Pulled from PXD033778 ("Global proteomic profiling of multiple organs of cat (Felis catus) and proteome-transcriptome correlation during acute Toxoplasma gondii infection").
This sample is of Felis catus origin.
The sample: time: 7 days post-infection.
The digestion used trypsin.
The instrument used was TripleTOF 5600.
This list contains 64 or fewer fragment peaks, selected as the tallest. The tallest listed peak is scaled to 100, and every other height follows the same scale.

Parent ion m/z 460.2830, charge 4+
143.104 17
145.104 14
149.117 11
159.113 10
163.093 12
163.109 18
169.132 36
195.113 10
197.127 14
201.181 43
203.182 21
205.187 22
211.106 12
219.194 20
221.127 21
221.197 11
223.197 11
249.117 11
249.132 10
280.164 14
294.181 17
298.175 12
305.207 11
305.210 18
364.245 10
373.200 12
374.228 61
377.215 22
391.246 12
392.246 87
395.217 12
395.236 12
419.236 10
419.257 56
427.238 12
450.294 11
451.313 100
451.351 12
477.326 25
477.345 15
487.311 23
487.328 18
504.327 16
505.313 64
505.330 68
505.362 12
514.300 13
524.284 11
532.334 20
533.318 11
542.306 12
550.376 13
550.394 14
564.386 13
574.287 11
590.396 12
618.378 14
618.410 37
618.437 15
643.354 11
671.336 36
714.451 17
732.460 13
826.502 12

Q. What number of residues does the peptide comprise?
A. It has 11 residues.

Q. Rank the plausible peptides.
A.
1) [iTRAQ8plex]-SLIPPVTFEVK[iTRAQ8plex] | 0.99

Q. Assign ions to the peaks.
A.
int(PVT-H2O)	280.164
int(PPV)	294.181
int(PVT)	298.175
a1	364.245
b1	392.246
y1	451.313
a2	477.326
b2-H2O	487.311
b2	505.330
y2	550.394
int(PVTFE)	574.287
b3	618.410
y4	826.502

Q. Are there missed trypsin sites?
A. It has none.